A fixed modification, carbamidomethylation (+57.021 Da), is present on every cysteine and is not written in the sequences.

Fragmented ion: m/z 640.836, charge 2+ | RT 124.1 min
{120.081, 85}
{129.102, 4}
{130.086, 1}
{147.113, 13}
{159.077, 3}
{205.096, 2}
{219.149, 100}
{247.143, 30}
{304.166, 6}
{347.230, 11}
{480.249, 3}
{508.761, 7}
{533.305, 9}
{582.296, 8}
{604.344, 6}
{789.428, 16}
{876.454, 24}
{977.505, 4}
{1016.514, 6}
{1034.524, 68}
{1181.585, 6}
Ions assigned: {"y1": 147.113, "y3": 347.230, "y4": 533.305, "y5": 604.344, "y7": 789.428, "y8": 876.454, "y9": 977.505, "y10": 1034.524, "y11": 1181.585, "b2": 247.143, "b3": 304.166, "y1-H2O": 129.102, "y1-NH3": 130.086, "y9-H2O²⁺": 480.249, "y10-H2O": 1016.514, "y10-H2O²⁺": 508.761, "y11-H2O²⁺": 582.296, "a2": 219.149, "int(GT)": 159.077, "int(FG)": 205.096, "imm F": 120.081}
Proposed peptide: VFGTSGQAWTVK
Est. probability: 99%
Theoretical neutral mass: 1279.6561 Da | Cleavages seen: 9 of 11 | Neutral mass: 1279.657 Da | Residues whose order the peaks leave open: G6-Q7, T10-V11

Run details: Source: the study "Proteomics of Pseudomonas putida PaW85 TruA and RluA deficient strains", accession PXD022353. The sample is from Pseudomonas putida KT2440. Conditions of this sample: strain: PaW85 (KT2440 isogenic); material: whole cells; genotype: wild type; medium: M9 glucose + casamino acids; time: mid-log phase. Protein digestion was performed with trypsin. Instrument = LTQ Orbitrap XL.